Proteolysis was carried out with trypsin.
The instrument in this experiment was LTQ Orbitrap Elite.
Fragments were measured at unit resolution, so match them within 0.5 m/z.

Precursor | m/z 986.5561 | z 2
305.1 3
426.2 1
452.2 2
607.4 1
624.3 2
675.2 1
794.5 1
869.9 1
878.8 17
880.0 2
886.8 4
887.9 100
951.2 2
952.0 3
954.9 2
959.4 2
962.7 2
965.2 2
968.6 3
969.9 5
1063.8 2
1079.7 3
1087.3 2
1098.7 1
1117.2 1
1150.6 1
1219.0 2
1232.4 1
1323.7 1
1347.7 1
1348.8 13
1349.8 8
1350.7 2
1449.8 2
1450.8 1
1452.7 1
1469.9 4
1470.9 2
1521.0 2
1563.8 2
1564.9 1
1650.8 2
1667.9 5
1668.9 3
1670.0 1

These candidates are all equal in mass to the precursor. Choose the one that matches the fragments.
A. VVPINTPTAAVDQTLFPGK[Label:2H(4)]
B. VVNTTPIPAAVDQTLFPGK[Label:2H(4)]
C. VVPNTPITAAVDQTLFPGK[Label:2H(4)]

A fits best.

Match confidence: 0.99
Peaks accounted for:
305.1 y3
452.2 y4
1079.7 y10
1348.8 y13
1563.8 y15
887.9 y17(2+)
624.3 b6
1667.9 b16
878.8 y17-18(2+)
1349.8 y13 iso1
1564.9 y15 iso1
1668.9 b16 iso1